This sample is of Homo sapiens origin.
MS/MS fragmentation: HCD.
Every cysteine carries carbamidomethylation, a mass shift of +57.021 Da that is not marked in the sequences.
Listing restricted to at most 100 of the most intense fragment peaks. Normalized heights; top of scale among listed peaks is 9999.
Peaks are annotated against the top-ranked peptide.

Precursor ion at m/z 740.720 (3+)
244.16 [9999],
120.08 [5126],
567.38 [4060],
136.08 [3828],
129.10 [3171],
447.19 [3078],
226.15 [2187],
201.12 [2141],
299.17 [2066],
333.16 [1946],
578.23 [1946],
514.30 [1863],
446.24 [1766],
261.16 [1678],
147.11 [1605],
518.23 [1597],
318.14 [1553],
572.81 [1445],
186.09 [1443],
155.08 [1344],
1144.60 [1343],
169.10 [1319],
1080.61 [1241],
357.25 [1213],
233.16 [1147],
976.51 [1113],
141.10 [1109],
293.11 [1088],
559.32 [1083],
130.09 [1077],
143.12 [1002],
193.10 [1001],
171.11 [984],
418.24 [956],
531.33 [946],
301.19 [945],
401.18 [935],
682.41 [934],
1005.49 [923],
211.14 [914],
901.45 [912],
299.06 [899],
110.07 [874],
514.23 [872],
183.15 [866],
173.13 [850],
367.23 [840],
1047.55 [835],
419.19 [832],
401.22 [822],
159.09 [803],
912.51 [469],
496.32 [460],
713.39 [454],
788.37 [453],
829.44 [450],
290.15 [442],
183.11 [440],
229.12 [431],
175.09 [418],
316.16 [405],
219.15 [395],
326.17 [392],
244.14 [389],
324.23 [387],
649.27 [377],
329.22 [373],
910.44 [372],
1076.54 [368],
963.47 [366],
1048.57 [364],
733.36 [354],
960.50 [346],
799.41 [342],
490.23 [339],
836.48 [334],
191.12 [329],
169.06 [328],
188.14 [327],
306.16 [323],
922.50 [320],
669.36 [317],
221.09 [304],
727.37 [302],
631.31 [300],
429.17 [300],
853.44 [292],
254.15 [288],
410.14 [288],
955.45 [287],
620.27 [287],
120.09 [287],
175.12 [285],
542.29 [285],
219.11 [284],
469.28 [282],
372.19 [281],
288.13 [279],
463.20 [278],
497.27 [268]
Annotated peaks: {"147.11": "y1 +K", "244.16": "y2 +P", "357.25": "y3 +L", "567.38": "y5 +PL", "682.41": "y6 +D", "829.44": "y7 +M[+15.9949]", "976.51": "y8 +F", "1047.55": "y9 +A", "1144.60": "y10 +P", "572.81": "y10(2+)", "171.11": "b2 +IG", "299.17": "b3 +Q", "446.24": "b4 +F", "559.32": "b5 +L", "713.39": "b7 +PG", "1005.49": "b9 +YE", "1076.54": "b10 +A", "129.10": "y1-H2O", "130.09": "y1-NH3", "226.15": "y2-H2O", "912.51": "y8-CH4SO", "1080.61": "y10-CH4SO", "143.12": "a2", "418.24": "a4", "531.33": "a5", "141.10": "int(AP-CO)", "155.08": "int(PG)", "169.10": "int(AP)", "183.15": "int(LP-CO)", "186.09": "int(GQ)", "191.12": "int(AF-CO)", "193.10": "int(GY-CO)", "211.14": "int(LP)", "219.11": "int(AF)", "221.09": "int(GY)", "233.16": "int(FL-CO)", "261.16": "int(FL)", "293.11": "int(YE)", "316.16": "int(PAF)", "318.14": "int(PGY)", "324.23": "int(PLL)", "326.17": "int(DPL)", "333.16": "int(GQF)", "410.14": "int(FM[+15.9949]D)", "447.19": "int(PGYE)", "463.20": "int(PAFM[+15.9949])", "518.23": "int(PGYEA)", "578.23": "int(PAFM[+15.9949]D)", "120.08": "imm(F)", "136.08": "imm(Y)"}
Top candidate: IGQFLPGYEAPAFM[+15.9949]DPLLPK
How sure: probable
Formula: C106H158N22O28S; Theoretical neutral mass: 2219.1337 Da; Bond coverage: 15 of 19; Protein match: 4-hydroxyphenylpyruvate dioxygenase (HPD, P32754); Measured neutral mass: 2219.138 Da